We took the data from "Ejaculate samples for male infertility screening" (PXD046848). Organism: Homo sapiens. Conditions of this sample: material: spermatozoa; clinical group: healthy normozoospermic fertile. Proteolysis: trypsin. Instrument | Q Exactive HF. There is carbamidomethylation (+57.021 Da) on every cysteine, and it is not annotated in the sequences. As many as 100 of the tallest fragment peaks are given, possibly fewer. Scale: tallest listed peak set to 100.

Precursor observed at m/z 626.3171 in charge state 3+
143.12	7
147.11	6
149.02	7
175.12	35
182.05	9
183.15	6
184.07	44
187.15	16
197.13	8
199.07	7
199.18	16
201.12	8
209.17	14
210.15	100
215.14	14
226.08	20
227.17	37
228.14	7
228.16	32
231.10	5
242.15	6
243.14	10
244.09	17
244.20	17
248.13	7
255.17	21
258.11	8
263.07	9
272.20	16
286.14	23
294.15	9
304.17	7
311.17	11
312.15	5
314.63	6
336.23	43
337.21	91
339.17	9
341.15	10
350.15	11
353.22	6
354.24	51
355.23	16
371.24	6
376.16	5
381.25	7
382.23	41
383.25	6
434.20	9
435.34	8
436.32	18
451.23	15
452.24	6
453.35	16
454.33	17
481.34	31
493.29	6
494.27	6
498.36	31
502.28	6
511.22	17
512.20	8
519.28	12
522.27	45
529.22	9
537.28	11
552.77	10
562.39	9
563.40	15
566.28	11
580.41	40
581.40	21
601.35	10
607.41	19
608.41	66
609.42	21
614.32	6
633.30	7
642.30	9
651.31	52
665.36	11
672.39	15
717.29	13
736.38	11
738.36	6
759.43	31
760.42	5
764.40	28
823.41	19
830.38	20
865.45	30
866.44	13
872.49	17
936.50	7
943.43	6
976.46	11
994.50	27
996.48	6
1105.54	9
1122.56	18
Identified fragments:
| m/z | ion |
|---|---|
| 175.12 | y1 +R |
| 304.17 | y2 +E |
| 451.23 | y3 +F |
| 522.27 | y4 +A |
| 651.31 | y5 +E |
| 764.40 | y6 +L |
| 865.45 | y7 +T |
| 994.50 | y8 +E |
| 1122.56 | y9 +Q |
| 244.09 | b2 +EN |
| 529.22 | b5 +IGD |
| 642.30 | b6 +L |
| 434.20 | y3-NH3 |
| 633.30 | y5-H2O |
| 976.46 | y8-H2O |
| 1105.54 | y9-NH3 |
| 552.77 | y9-H2O²⁺ |
| 226.08 | b2-H2O |
| 339.17 | b3-H2O |
| 511.22 | b5-H2O |
| 512.20 | b5-NH3 |
| 738.36 | b7-NH3 |
| 866.44 | b8-NH3 |
| 614.32 | a6 |
Call: ENIGDLIQETLEAFER [firm]
Modifications: none
Molecular formula: C81H129N21O30
Calculated mass: 1875.9214 Da
Precursor mass error: +4.3 ppm
Share of listed intensity explained: 24%
Backbone bonds with an ion: 12 of 15
From protein: Parkin coregulated gene protein (PACRG, Q96M98)
Location: 258-273
Neutral mass: 1875.929 Da
Residues whose order the peaks leave open: E1-N2, I3-D5